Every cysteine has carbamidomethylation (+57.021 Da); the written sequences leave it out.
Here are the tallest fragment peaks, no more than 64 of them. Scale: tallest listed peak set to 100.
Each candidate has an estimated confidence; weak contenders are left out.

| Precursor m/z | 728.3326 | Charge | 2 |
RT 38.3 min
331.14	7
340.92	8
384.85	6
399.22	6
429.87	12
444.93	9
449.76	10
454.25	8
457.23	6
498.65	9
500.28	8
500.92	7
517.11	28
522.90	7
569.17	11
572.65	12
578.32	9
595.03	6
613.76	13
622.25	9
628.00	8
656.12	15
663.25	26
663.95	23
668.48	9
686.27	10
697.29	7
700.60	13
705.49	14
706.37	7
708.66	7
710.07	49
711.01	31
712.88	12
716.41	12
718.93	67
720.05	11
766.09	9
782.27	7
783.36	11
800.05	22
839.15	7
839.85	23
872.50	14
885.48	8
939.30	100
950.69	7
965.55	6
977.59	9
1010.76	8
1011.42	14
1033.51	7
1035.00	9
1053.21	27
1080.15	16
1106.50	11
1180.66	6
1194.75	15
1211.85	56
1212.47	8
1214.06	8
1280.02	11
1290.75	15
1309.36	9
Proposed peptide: DADTNPWPEWPK (confident)
Modifications: none
Chemical formula: C67H90N16O21
Theoretical neutral mass: 1454.6466 Da
Precursor error: +2.7 ppm
Bonds covered: 5 of 11
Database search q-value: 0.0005
Protein's organism: Trichococcus patagoniensis
Assigned peaks:
m/z 384.85: b4-H2O
m/z 429.87: y3
m/z 517.11: b5
m/z 656.12: y5
m/z 718.93: p-H2O^2+
m/z 782.27: b7-H2O
m/z 800.05: b7
m/z 939.30: y7
m/z 1053.21: y8
m/z 1309.36: b11

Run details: The biological source of the sample is Trichococcus patagoniensis. The sample: strain: DSM 18806T; material: cells; treatment: growth at 30 °C; extract: French press lysate, in-gel tryptic digest; fraction: gel slice b. The enzyme used for digestion was trypsin. Peptides were fragmented with CID and the spectra were recorded on LTQ Orbitrap. Low-resolution MS/MS; allow 0.5 m/z on fragment masses.